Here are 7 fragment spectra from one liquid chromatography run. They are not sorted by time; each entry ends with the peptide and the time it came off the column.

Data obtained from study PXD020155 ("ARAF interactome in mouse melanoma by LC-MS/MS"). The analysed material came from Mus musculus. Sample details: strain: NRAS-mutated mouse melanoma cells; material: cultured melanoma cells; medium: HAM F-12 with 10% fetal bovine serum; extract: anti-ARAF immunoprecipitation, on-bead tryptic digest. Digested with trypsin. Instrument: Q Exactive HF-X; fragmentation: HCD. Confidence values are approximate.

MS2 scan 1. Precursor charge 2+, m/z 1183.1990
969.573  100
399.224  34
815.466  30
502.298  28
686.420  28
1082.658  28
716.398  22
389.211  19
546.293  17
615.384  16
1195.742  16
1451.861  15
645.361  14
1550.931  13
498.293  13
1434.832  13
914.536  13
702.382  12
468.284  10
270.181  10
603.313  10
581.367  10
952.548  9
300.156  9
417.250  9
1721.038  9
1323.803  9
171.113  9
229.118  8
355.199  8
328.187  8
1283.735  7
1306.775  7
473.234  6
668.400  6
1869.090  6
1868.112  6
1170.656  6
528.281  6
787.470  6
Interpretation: VAVEVFGLVQQLLPSVAILNQK - 99%
Peak labels: 969.573 -> y9+; 399.224 -> b4+; 815.466 -> b8+; 502.298 -> y4+; 686.420 -> y6+; 1082.658 -> y10+; 389.211 -> y3+; 615.384 -> y5+; 1195.742 -> y11+; 1451.861 -> y13+; 645.361 -> b6+; 1550.931 -> y14+; 498.293 -> b5+; 1434.832 -> y13-NH3+; 914.536 -> b9+; 702.382 -> b7+; 468.284 -> PSVAI internal; 270.181 -> b3+; 581.367 -> PSVAIL internal; 952.548 -> y9-NH3+; 300.156 -> AVE internal; 417.250 -> VFGL internal; 1721.038 -> y16+; 1323.803 -> y12+; 171.113 -> b2+; 229.118 -> VE internal; 355.199 -> PSVA internal; 328.187 -> VEV internal; 1283.735 -> b12+; 1306.775 -> y12-NH3+; 1868.112 -> y17+; 1170.656 -> b11+; 787.470 -> a8+
RT (min): 105.9

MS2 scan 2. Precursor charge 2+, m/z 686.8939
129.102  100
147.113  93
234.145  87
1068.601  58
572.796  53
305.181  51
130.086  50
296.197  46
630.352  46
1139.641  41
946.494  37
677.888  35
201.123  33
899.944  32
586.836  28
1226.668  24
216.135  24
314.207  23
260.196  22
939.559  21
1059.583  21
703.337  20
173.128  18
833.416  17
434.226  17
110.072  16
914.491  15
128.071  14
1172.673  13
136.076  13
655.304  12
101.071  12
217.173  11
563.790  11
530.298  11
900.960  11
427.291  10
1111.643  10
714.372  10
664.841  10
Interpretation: LSLILRNEEASK - 99%
Peak labels: 129.102 -> y1-H2O+; 147.113 -> y1+; 234.145 -> y2+; 1068.601 -> b9+; 305.181 -> y3+; 130.086 -> y1-NH3+; 296.197 -> b3-H2O+; 630.352 -> y11++; 1139.641 -> b10+; 946.494 -> y8+; 677.888 -> prec-H2O++; 201.123 -> b2+; 586.836 -> y10++; 1226.668 -> b11+; 216.135 -> y2-H2O+; 314.207 -> b3+; 939.559 -> b8+; 1059.583 -> y9+; 173.128 -> a2+; 833.416 -> y7+; 434.226 -> y4+; 1172.673 -> y10+; 530.298 -> y9++; 427.291 -> b4+; 1111.643 -> a10+
RT (min): 42.6

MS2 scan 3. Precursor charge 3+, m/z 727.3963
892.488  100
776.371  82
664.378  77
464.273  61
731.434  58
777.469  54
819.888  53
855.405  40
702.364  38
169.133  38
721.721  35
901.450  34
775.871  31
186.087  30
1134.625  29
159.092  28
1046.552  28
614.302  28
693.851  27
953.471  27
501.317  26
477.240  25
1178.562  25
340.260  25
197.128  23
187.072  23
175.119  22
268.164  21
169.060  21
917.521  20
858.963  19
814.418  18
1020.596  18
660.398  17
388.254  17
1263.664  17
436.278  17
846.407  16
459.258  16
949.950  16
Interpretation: GRHIPVAWENKDIYAAAIR - 99%
Peak labels: 892.488 -> y8+; 664.378 -> y6+; 464.273 -> b4+; 731.434 -> b7+; 777.469 -> y7+; 702.364 -> b12++; 169.133 -> PV-CO internal; 721.721 -> prec-NH3+++; 1134.625 -> y10+; 159.092 -> immonium W; 1046.552 -> b9+; 693.851 -> b12-NH3++; 501.317 -> y5+; 197.128 -> PV internal; 175.119 -> y1+; 268.164 -> PVA internal; 917.521 -> b8+; 858.963 -> y15++; 1020.596 -> y9+; 660.398 -> b6+; 1263.664 -> y11+; 436.278 -> a4+; 459.258 -> b8++
Probable co-eluting peptide: GESPVASPFQNYSSIHSQSR/3 at m/z 726.68, with 187.072 -> b2+; 477.240 -> y4+; 614.302 -> y5+; 814.418 -> y7+; 901.450 -> y8+; 1178.562 -> y10+
RT (min): 49.7

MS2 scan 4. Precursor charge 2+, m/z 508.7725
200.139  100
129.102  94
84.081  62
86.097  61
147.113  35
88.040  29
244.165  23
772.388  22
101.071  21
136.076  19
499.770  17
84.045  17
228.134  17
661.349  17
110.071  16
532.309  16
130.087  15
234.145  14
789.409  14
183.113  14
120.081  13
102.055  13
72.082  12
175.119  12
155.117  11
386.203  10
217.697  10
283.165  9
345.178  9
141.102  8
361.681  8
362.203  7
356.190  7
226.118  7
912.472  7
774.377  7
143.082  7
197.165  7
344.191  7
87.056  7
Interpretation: NLQEGLQSK - 99%
Peak labels: 200.139 -> a2+; 129.102 -> y1-H2O+; 84.081 -> immonium K-NH3; 86.097 -> immonium L/I; 147.113 -> y1+; 772.388 -> y7-NH3+; 101.071 -> immonium Q; 499.770 -> prec-H2O++; 84.045 -> immonium E-H2O; 228.134 -> b2+; 661.349 -> y6+; 532.309 -> y5+; 130.087 -> y1-NH3+; 234.145 -> y2+; 789.409 -> y7+; 102.055 -> immonium E; 386.203 -> y7-H2O++; 345.178 -> y3-NH3+; 362.203 -> y3+; 356.190 -> b3+; 344.191 -> y3-H2O+; 87.056 -> a1+
RT (min): 27.5

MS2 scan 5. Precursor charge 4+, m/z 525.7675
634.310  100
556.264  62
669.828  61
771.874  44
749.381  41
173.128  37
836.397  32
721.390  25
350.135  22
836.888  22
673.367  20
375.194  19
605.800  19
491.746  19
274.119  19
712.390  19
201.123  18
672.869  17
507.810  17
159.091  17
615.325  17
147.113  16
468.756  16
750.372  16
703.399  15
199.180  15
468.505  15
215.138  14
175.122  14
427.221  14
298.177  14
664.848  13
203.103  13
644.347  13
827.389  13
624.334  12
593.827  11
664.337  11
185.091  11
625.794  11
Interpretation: TTLLEGFAGVEEAREQHGR - 99%
Peak labels: 634.310 -> y11++; 556.264 -> y9++; 669.828 -> y12++; 771.874 -> y14++; 836.397 -> y15++; 605.800 -> y10++; 491.746 -> y8++; 615.325 -> b6+; 215.138 -> TL internal; 175.122 -> y1+; 427.221 -> y7++; 298.177 -> b3-H2O+; 203.103 -> b2+; 827.389 -> y15-H2O++; 185.091 -> b2-H2O+; 625.794 -> y11-NH3++
RT (min): 54.9

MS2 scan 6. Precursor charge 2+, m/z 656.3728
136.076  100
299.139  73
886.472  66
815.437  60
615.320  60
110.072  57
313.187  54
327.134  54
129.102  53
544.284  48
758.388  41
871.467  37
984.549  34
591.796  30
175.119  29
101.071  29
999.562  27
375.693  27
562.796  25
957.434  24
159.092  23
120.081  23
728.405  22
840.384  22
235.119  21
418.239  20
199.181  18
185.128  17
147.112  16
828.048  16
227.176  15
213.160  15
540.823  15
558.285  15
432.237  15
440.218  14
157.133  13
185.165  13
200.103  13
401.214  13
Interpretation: IAQLASIAGPQSR - 99%
Peak labels: 886.472 -> y9+; 815.437 -> y8+; 615.320 -> y6+; 313.187 -> b3+; 544.284 -> y5+; 175.119 -> y1+; 101.071 -> immonium Q; 999.562 -> y10+; 728.405 -> y7+; 185.128 -> b2+; 157.133 -> a2+
Probable co-eluting peptide: YYLLYYREK/2 at m/z 655.84, with 147.112 -> y1+; 327.134 -> b2+; 440.218 -> b3+; 758.388 -> y5+; 871.467 -> y6+; 984.549 -> y7+
RT (min): 49.7

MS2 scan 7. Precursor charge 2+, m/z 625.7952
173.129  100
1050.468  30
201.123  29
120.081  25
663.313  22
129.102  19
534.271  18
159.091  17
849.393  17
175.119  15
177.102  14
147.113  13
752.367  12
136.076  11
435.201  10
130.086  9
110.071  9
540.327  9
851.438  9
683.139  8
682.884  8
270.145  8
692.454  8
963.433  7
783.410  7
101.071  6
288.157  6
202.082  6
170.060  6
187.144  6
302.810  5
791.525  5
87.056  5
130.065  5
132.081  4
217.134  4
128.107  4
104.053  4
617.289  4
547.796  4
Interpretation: SISNWEVMER - 99%
Peak labels: 173.129 -> a2+; 1050.468 -> y8+; 201.123 -> b2+; 663.313 -> y5+; 534.271 -> y4+; 159.091 -> immonium W; 849.393 -> y6+; 175.119 -> y1+; 435.201 -> y3+; 270.145 -> b3-H2O+; 963.433 -> y7+; 288.157 -> b3+; 202.082 -> SN internal; 87.056 -> immonium N; 104.053 -> immonium M
RT (min): 55.7